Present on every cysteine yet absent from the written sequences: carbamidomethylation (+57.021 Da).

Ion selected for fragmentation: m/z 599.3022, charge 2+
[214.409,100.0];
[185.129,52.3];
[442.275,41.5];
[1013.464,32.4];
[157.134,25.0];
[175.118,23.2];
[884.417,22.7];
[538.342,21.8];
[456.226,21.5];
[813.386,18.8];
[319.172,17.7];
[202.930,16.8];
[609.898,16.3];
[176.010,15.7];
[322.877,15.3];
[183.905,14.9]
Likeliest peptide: LAEAQQTHSGR
How sure: high
Mods: none
Mass error: +0.0 ppm
Matched intensity: 47%
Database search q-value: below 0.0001
Measured neutral mass: 1196.590 Da
Order not shown by the fragments: L1-A2, Q5-T7, S9-G10
Fragment assignments: 185.13 = b2, 1013.46 = y9, 157.13 = a2, 175.12 = y1, 884.42 = y8, 456.23 = y4, 813.39 = y7, 319.17 = y3

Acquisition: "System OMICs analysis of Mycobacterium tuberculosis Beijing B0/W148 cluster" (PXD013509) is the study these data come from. The sample derives from Mycobacterium tuberculosis. Sample conditions: material: cells; medium: Middlebrook 7H9 with OADC; extract: whole-cell lysate, in-gel trypsin digest. Proteins were digested with trypsin. Mass spectrometer: Q Exactive.